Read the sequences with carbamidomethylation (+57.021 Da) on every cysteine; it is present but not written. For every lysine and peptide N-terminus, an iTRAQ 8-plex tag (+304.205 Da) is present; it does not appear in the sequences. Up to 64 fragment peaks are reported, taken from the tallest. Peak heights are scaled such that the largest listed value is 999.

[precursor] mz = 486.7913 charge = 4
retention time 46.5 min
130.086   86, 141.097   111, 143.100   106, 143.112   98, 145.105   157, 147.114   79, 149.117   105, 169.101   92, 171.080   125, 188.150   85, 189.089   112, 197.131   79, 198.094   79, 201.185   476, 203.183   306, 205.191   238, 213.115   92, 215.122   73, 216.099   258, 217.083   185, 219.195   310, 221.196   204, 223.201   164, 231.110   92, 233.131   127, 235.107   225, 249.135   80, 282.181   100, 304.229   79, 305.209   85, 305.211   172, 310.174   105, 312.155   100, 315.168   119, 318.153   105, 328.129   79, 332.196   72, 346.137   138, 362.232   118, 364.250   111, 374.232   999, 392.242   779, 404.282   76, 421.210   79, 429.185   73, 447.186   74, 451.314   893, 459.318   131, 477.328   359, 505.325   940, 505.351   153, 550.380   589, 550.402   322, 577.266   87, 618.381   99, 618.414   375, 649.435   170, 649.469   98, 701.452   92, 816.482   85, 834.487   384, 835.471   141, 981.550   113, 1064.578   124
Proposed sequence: SLLTDFTNVVVK
Match probability: 0.99
Monoisotopic mass: 1943.1553 Da; Share of listed intensity explained: 39%; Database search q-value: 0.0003; From protein: Albumin domain-containing protein (AFM, A0ABI7XHI1); Position in protein: 568-579; Measured neutral mass: 1943.136 Da
Fragment matches: y1 at 451.314 | y2 at 550.380 | b1 at 392.242 | b2 at 505.325 | b3 at 618.414 | b5 at 834.487 | b6 at 981.550 | b4-H2O at 701.452 | b5-H2O at 816.482 | b7-H2O at 1064.578 | a1 at 364.250 | a2 at 477.328 | whole tag at 305.211

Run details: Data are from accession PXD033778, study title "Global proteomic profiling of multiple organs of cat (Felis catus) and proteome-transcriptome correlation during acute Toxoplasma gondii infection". Sample source (organism): Felis catus. Proteins were digested with trypsin. Measured on TripleTOF 5600.